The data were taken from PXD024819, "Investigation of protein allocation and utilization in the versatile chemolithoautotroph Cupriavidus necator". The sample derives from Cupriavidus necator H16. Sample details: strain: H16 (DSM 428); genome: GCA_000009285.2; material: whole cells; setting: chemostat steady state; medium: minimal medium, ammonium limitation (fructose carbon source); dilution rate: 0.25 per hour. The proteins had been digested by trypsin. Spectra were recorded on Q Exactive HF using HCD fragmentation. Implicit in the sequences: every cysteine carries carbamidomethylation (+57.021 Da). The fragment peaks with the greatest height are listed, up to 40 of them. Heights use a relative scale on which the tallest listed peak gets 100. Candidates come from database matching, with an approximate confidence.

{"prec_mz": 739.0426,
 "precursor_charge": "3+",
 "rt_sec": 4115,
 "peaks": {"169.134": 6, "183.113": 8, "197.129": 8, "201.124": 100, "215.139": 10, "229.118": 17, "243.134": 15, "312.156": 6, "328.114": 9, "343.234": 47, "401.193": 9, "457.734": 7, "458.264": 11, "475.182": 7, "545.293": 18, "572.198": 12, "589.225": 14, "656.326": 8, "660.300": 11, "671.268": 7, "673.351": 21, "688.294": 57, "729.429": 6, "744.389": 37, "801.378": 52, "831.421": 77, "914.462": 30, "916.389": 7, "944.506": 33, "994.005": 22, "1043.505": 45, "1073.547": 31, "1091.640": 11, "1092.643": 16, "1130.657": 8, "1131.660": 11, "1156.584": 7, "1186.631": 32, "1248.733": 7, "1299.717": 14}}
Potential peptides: {"DIPN(+0.98)DFNVIIEISAQSDPVK": 0.60, "DIPNDFN(+0.98)VIIEISAQSDPVK": 0.35}
The doubt is over which residue is modified.
Taxon: Cupriavidus necator; Observed mass: 2214.106 Da
Annotation (top candidate): 343.23: y3; 458.26: y4; 545.29: y5; 673.35: y6; 744.39: y7; 831.42: y8; 944.51: y9; 1073.55: y10; 1186.63: y11; 1299.72: y12; 994.01: y18^2; 229.12: b2; 656.33: y6-17; 201.12: a2; 169.13: internal PV-28; 197.13: internal PV; 215.14: internal IE-28; 243.13: internal IE; 312.16: internal DPV; 328.11: internal PN(+0.98)D; 475.18: internal PN(+0.98)DF; 589.23: internal PN(+0.98)DFN; 688.29: internal PN(+0.98)DFNV